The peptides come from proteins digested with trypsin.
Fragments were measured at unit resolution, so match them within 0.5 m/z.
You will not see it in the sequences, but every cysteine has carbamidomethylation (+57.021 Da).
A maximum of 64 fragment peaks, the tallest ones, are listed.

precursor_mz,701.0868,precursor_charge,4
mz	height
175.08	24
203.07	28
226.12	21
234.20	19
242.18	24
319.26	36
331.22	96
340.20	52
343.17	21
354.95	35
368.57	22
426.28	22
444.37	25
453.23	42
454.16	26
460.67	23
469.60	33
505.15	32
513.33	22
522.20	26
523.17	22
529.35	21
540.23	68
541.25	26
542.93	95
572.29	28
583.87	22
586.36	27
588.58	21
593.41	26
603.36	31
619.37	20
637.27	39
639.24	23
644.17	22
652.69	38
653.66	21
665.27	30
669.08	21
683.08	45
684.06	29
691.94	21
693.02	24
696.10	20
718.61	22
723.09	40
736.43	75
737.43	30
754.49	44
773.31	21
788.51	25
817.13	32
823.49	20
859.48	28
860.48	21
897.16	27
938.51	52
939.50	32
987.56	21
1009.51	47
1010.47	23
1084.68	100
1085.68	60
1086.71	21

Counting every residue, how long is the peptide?
It contains 27 residues.

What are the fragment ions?
mz,ion
1084.68,y10
331.22,y3
542.93,y10++
736.43,b7
540.23,b5
1085.68,y10 isotope
340.20,b3
938.51,b9
1009.51,b10
453.23,b4
723.09,y14++
637.27,b6
319.26,b6++
817.13,y16++
939.50,b9 isotope
737.43,b7 isotope
572.29,y5
859.48,y8 or b17++
203.07,b2
897.16,y17++
522.20,b5-H2O
541.25,b5 isotope
593.41,y11++
444.37,y4
788.51,y7
175.08,a2
1010.47,b10 isotope
426.28,y4-H2O
987.56,y9
619.37,b6-H2O
823.49,b8
234.20,y2

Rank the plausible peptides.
{"DSHISPVSDACSTGTTTPQASEKLPSK": 0.99}